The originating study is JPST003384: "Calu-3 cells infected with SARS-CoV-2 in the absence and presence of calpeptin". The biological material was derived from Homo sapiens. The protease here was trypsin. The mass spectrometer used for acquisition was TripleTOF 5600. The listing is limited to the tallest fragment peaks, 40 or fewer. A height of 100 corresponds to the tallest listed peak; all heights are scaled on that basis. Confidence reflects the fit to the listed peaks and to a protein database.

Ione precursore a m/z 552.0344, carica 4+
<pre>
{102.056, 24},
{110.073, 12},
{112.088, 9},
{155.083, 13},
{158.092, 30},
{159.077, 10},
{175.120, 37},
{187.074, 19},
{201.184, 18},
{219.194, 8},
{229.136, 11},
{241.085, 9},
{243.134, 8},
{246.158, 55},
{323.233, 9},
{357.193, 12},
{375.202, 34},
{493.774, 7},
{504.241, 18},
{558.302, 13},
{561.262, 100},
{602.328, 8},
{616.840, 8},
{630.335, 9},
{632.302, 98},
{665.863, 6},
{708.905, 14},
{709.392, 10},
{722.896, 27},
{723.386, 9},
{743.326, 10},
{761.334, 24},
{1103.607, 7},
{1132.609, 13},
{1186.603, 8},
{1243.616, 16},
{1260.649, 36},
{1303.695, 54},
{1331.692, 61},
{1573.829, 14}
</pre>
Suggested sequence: (+304.21)-RRQEEEAGALEAGEEAR
Est. probability: 99%
Mods: an iTRAQ 8-plex tag on the N-terminus; Precursor mass error: -0.2 ppm; Cleavages seen: 11 of 16; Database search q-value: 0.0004; Protein's organism: Homo sapiens; Precursor neutral mass: 2204.108 Da; Order taken from the database: R1-E6
Marked peaks: 175.120 (y1) | 246.158 (y2) | 375.202 (y3) | 504.241 (y4) | 561.262 (y5) | 632.302 (y6) | 761.334 (y7) | 1132.609 (b6) | 602.328 (b7^2+) | 1260.649 (b8) | 1331.692 (b9) | 722.896 (b10^2+) | 1573.829 (b11) | 158.092 (y1-17) | 357.193 (y3-18) | 743.326 (y7-18) | 493.774 (b5-17^2+) | 558.302 (b6-17^2+) | 1186.603 (b7-17) | 1243.616 (b8-17) | 243.134 (internal LE) | 102.056 (immonium E) | 112.088 (immonium R-17)